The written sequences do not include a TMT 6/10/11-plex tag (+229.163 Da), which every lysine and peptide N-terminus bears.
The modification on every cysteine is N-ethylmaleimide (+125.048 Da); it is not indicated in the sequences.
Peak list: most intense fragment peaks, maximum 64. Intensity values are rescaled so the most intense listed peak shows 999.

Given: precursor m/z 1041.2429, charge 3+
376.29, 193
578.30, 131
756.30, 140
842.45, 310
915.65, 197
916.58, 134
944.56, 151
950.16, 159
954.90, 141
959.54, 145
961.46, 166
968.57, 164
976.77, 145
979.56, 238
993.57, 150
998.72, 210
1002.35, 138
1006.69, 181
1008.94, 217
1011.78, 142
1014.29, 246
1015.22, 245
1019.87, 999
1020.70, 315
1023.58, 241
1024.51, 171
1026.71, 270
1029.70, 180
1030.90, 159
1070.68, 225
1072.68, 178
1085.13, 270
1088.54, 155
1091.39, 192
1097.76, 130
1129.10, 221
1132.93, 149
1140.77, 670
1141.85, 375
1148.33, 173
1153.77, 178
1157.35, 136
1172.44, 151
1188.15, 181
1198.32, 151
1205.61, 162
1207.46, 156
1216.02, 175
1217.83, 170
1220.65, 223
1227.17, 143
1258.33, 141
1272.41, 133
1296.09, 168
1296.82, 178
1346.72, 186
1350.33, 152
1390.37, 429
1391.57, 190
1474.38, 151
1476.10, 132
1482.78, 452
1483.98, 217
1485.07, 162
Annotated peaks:
376.29	y1
578.30	y3
979.56	y7
1205.61	y9
1091.39	y17 2+
1140.77	y18 2+
1198.32	y19 2+
1296.09	y21 2+
1346.72	y22 2+
1390.37	y23 2+
842.45	b6
915.65	b14 2+
1129.10	b18 2+
1216.02	b20 2+
961.46	y7-H2O
950.16	b15-H2O 2+
1006.69	b16-H2O 2+
Interpretation: ISTPVDVNNREMMLSIINSSITTK
Reliability: 99%
Modified residues: only the fixed ones
Elemental formula: C128[13C]8H235N33[15N]2O43S2
Calculated monoisotopic mass: 3120.6929 Da
Mass error: +4.5 ppm
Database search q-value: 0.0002
From protein: T-complex protein 1 subunit gamma (Cct3, P80318)
Location: 140-163
Order not fixed by the main ion series: P4-V5, N8-L14

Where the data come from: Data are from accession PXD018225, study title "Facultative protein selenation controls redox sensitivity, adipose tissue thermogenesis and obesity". The material is from Mus musculus. Enzyme: trypsin. Precursors were fragmented using CID; instrument: LTQ Orbitrap Velos. Fragments were measured at unit resolution, so match them within 0.5 m/z.